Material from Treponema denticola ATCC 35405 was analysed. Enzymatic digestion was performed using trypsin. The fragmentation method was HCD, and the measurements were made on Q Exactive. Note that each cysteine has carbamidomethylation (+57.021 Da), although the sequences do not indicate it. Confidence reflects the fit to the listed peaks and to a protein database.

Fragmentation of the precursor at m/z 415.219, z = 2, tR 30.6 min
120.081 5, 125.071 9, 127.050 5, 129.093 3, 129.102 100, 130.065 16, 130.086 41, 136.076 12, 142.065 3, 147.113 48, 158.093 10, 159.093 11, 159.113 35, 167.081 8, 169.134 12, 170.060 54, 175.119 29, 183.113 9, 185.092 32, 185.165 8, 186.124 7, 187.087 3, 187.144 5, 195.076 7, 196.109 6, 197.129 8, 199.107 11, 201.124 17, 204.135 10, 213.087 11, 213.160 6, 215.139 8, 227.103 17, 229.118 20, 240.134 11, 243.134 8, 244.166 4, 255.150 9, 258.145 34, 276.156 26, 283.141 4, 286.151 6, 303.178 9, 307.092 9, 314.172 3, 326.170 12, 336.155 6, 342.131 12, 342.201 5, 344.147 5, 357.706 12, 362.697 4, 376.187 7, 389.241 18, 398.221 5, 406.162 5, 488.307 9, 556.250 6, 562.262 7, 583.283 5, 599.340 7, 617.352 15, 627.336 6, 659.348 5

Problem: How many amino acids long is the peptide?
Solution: Peptide length = 7 residues.

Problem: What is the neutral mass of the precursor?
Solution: Neutral mass = 2 × (m/z − 1.00728) = 828.423 Da.

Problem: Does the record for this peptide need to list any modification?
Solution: No.

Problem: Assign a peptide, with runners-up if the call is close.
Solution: DPEVLEK [99%]

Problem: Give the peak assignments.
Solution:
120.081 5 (?), 125.071 9 (?), 127.050 5 (?), 129.093 3 (?), 129.102 100 (y1-H2O), 130.065 16 (?), 130.086 41 (y1-NH3), 136.076 12 (?), 142.065 3 (?), 147.113 48 (y1), 158.093 10 (?), 159.093 11 (?), 159.113 35 (?), 167.081 8 (?), 169.134 12 (?), 170.060 54 (?), 175.119 29 (?), 183.113 9 (?), 185.092 32 (a2), 185.165 8 (?), 186.124 7 (?), 187.087 3 (?), 187.144 5 (?), 195.076 7 (b2-H2O), 196.109 6 (?), 197.129 8 (?), 199.107 11 (?), 201.124 17 (?), 204.135 10 (?), 213.087 11 (b2), 213.160 6 (?), 215.139 8 (?), 227.103 17 (?), 229.118 20 (?), 240.134 11 (?), 243.134 8 (?), 244.166 4 (?), 255.150 9 (?), 258.145 34 (y2-H2O), 276.156 26 (y2), 283.141 4 (?), 286.151 6 (?), 303.178 9 (?), 307.092 9 (?), 314.172 3 (?), 326.170 12 (int. PEV), 336.155 6 (?), 342.131 12 (b3), 342.201 5 (int. EVL), 344.147 5 (?), 357.706 12 (y6++), 362.697 4 (?), 376.187 7 (?), 389.241 18 (y3), 398.221 5 (?), 406.162 5 (?), 488.307 9 (y4), 556.250 6 (?), 562.262 7 (?), 583.283 5 (?), 599.340 7 (y5-H2O), 617.352 15 (y5), 627.336 6 (?), 659.348 5 (?)

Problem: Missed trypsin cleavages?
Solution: No missed sites.

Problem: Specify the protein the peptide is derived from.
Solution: glutamate formimidoyltransferase (TDE_0296, Q73QZ7), residues 17 to 23.

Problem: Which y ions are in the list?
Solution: y1, y2, y3, y4, y5 and y6.

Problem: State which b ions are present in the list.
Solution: b2 and b3.